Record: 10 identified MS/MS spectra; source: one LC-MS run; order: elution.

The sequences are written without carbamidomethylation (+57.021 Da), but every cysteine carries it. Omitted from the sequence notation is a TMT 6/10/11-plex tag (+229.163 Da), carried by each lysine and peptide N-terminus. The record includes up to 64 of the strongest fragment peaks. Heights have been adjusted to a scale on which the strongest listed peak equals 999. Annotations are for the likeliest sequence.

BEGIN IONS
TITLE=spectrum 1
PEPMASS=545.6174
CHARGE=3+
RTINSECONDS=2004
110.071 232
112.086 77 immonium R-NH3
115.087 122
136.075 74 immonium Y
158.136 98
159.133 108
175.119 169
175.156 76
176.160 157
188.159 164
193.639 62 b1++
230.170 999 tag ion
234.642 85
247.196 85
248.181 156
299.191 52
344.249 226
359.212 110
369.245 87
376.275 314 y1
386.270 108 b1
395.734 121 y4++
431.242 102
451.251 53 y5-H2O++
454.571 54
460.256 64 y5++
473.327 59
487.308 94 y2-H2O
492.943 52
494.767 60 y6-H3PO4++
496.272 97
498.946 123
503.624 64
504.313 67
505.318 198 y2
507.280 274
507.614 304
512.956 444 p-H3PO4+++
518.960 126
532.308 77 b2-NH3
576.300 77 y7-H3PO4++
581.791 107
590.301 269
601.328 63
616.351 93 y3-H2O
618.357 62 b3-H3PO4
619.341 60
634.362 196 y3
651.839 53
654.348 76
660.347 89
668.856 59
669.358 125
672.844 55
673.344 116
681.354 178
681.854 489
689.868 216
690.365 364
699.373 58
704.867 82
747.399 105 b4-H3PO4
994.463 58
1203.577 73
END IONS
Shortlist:
* RYS(ph)EREEK	0.99
Modified residues: phosphorylation on S3; Theoretical neutral mass: 1633.8231 Da; Taxon: Homo sapiens

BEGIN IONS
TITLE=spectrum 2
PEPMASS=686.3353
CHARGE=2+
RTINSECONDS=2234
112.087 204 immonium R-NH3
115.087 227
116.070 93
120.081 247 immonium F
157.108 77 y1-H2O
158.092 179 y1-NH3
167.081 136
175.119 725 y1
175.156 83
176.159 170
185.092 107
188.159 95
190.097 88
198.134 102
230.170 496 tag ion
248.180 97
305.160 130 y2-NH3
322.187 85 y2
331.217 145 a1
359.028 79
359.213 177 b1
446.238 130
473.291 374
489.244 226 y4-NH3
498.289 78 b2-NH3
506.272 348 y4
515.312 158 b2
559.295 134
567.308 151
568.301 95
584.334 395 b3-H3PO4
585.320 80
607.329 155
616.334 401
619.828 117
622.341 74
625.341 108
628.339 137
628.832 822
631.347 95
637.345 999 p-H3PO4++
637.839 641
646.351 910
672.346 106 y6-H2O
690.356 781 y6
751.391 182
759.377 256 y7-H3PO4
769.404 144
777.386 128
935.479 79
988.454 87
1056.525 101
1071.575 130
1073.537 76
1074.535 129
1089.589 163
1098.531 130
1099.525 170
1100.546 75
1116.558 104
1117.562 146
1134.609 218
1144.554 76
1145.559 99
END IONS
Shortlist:
* ERS(ph)PSPSFR	0.95
* ERSPS(ph)PSFR	0.05
Same sequence; the site is what is uncertain.
Modified residues: phosphorylation on S3; Theoretical neutral mass: 1370.6547 Da; Taxon: Homo sapiens

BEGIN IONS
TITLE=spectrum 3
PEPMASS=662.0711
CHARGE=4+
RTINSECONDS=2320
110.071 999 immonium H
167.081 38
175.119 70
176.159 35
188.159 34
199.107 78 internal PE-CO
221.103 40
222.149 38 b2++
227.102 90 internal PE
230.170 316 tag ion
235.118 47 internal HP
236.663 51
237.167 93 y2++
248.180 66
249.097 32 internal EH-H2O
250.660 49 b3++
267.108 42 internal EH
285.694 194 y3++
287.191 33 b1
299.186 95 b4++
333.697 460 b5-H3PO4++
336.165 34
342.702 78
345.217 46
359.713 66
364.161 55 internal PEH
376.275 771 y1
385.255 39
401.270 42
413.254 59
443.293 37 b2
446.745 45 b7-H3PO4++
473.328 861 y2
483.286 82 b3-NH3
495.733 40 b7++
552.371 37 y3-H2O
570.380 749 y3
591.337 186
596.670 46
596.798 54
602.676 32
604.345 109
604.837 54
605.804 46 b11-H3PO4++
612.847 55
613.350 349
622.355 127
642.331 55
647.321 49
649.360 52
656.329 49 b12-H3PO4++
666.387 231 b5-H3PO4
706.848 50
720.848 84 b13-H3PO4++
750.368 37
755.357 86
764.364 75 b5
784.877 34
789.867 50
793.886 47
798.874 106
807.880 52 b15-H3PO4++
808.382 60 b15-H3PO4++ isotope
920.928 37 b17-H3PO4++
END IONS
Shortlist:
* GRGPS(ph)PEGSSSTESSPEHPPK	0.99
Modified residues: phosphorylation on S5; Theoretical neutral mass: 2644.2536 Da; Taxon: Homo sapiens

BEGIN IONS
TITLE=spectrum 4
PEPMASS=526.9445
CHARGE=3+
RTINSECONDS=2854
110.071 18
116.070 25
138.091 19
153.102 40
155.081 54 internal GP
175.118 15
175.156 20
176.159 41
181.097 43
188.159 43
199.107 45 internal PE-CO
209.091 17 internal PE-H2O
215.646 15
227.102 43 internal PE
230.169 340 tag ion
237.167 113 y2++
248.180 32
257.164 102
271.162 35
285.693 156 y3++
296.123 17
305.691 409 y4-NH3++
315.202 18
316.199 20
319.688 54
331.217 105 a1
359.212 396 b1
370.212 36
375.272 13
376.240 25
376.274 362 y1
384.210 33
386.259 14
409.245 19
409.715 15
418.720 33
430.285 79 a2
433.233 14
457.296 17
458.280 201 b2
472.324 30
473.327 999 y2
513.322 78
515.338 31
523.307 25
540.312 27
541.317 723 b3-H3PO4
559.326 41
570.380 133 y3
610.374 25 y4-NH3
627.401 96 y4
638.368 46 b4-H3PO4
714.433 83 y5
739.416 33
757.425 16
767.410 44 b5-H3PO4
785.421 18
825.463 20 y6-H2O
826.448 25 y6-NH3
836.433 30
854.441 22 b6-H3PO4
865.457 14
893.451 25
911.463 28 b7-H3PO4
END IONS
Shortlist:
* EVT(ph)PESGPPK	0.99
Modified residues: phosphorylation on T3; Theoretical neutral mass: 1577.8108 Da; Taxon: Homo sapiens

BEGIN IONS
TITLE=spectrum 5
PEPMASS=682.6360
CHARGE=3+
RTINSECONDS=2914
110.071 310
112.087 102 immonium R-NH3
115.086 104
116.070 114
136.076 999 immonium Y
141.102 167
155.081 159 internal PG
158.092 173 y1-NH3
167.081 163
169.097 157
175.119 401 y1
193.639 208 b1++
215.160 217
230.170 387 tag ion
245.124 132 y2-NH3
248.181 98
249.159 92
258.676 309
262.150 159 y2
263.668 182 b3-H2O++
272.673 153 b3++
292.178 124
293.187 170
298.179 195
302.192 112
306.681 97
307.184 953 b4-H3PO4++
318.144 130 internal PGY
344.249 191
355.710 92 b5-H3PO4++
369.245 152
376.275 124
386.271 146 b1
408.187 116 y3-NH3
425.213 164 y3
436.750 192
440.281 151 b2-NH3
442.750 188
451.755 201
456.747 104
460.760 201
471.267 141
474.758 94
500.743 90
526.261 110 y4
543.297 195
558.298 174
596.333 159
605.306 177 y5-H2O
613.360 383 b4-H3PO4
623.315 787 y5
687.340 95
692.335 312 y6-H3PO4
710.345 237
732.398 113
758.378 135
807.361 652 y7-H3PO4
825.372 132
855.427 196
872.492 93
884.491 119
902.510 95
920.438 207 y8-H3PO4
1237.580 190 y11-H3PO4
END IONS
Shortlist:
* RASS(ph)PGYIDS(ph)PTYSR	0.85
* RAS(ph)SPGYIDS(ph)PTYSR	0.10
Same sequence; the site is what is uncertain.
Modified residues: phosphorylation on S4 and phosphorylation on S10; Theoretical neutral mass: 2044.8859 Da; Taxon: Homo sapiens

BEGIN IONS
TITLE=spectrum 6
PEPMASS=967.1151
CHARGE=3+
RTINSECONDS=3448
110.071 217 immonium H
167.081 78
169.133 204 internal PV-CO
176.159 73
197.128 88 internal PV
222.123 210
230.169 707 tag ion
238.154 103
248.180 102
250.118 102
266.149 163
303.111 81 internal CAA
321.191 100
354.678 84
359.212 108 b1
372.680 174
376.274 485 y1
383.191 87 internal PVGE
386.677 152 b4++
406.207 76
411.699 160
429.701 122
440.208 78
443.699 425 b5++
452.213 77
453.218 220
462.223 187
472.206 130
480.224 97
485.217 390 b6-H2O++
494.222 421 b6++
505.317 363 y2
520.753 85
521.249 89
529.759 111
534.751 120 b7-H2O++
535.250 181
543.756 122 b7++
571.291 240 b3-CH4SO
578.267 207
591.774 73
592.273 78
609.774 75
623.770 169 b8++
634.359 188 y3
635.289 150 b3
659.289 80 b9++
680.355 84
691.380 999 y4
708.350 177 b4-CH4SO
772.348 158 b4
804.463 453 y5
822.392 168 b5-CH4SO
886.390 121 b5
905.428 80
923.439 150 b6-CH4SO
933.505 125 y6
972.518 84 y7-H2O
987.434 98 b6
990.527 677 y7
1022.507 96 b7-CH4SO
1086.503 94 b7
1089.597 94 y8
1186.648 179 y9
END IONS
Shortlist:
* EM(ox)EHNTVCAAGTS(ph)PVGEIGEEK	0.85
* EM(ox)EHNTVCAAGT(ph)SPVGEIGEEK	0.15
Same sequence; the site is what is uncertain.
Modified residues: oxidation on M2 and phosphorylation on S13; Theoretical neutral mass: 2898.3182 Da; Taxon: Homo sapiens

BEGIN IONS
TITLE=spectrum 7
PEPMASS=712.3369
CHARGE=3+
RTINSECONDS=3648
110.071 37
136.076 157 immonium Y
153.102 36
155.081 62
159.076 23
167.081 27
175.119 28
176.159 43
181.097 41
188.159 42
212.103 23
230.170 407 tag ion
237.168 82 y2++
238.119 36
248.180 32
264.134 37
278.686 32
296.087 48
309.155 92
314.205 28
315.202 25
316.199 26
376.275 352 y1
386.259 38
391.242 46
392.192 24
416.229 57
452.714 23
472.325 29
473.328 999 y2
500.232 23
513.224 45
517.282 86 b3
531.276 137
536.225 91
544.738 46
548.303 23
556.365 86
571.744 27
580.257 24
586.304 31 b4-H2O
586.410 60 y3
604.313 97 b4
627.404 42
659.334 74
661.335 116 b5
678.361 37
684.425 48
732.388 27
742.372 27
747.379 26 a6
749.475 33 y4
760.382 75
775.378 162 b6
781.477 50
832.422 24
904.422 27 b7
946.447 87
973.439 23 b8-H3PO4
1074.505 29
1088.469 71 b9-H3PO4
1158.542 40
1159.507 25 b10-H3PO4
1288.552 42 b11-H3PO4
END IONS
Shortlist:
* GETSGNES(ph)DAEYLPK	0.99
Modified residues: phosphorylation on S8; Theoretical neutral mass: 2133.9873 Da; Taxon: Homo sapiens

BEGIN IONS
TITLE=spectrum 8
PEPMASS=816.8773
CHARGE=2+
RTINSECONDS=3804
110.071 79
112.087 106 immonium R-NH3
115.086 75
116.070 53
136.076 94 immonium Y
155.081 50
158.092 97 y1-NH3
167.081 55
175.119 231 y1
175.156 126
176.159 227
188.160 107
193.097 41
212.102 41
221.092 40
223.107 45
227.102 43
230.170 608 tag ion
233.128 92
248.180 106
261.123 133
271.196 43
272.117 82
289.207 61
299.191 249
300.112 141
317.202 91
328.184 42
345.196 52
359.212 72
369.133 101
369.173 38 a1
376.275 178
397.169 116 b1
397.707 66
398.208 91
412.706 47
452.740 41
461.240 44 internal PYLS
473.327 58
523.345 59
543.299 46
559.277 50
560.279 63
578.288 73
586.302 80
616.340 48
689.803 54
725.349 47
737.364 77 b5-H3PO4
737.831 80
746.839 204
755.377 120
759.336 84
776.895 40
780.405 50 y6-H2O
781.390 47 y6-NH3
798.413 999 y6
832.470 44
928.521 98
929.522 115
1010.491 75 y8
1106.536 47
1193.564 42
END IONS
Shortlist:
* S(ph)PEPDPYLSYR	0.90
Modified residues: phosphorylation on S1; Theoretical neutral mass: 1631.7435 Da; Taxon: Homo sapiens

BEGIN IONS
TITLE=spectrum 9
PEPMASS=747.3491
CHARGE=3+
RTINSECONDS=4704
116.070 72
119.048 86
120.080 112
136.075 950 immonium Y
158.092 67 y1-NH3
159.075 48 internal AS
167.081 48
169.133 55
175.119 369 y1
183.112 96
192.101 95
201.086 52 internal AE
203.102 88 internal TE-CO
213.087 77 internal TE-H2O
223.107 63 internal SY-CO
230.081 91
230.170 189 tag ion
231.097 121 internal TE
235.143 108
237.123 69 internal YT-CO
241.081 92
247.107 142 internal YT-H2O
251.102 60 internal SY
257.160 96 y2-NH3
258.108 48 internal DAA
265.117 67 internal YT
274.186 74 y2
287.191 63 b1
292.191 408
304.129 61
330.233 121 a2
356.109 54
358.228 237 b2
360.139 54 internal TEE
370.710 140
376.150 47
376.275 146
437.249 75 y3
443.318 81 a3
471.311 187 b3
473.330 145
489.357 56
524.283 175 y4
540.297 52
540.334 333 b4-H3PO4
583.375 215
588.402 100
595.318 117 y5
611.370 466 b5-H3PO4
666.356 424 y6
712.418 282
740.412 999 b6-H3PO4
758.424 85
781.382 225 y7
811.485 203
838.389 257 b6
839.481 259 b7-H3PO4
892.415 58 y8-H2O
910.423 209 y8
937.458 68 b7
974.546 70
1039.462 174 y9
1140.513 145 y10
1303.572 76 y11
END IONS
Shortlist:
* GAIS(ph)AEVYTEEDAASYVR	0.99
Modified residues: phosphorylation on S4; Theoretical neutral mass: 2239.0249 Da; Taxon: Homo sapiens

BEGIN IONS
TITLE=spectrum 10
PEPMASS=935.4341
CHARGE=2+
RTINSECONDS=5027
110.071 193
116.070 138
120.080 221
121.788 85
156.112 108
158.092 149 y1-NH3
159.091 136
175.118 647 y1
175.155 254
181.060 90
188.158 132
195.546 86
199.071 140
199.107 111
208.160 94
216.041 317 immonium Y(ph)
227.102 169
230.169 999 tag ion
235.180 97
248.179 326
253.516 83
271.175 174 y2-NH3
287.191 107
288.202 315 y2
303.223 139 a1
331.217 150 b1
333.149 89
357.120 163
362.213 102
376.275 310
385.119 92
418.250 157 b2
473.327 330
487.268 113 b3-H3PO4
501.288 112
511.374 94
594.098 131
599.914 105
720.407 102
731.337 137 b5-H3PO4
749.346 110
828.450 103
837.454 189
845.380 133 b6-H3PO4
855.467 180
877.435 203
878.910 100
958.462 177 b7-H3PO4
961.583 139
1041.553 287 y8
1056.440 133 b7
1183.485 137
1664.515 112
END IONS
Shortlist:
* TSS(ph)EDNLY(ph)LAVLR	0.95
Modified residues: phosphorylation on S3 and phosphorylation on Y8; Theoretical neutral mass: 1868.8525 Da; Taxon: Homo sapiens

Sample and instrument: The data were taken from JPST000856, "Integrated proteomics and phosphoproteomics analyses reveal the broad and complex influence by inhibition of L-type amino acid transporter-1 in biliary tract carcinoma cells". Source organism: Homo sapiens. Sample details: strain: KKU-213; material: biliary tract cancer cells; extract: IMAC phosphopeptide enrichment. Cleavage enzyme: trypsin. The spectra were recorded on Q Exactive.